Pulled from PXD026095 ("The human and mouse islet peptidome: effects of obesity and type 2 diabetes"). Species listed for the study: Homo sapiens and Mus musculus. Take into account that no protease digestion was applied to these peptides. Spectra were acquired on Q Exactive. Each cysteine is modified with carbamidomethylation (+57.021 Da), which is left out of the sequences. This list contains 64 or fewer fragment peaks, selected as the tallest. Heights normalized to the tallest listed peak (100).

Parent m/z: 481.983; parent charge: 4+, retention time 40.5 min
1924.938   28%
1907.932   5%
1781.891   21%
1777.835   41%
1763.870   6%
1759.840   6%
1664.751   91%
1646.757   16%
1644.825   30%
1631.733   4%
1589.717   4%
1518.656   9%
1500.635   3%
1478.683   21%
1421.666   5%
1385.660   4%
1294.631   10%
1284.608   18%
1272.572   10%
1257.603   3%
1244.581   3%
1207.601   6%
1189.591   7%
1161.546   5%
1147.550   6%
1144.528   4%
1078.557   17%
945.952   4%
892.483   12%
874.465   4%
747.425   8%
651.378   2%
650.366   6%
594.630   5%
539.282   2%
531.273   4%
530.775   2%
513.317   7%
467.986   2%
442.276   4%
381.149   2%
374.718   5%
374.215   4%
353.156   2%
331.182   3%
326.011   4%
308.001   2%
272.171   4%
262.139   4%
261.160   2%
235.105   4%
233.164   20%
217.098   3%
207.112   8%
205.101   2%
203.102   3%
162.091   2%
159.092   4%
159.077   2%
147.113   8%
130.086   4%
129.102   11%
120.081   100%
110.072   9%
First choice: FLGEGHHRVQENQMDK - very strong
Formula: C81H125N27O26S
Monoisotopic mass: 1923.9010 Da
Bonds covered: 8 of 15
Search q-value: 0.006
Order taken from the database: G3-E4, R8-M14
Ion assignments:
110.072	imm(H)
120.081	imm(F)
129.102	y(1)-H2O
130.086	y(1)-NH3
147.113	y(1)
233.164	a(2)
261.160	b(2)
262.139	y(2)
381.149	internal GEGH
1147.550	y(9)
1284.608	y(10)
1421.666	y(11)
1478.683	y(12)
1589.717	y(13)-H2O
1646.757	b(14)-NH3
1664.751	y(14)
1759.840	y(15)-H2O
1777.835	y(15)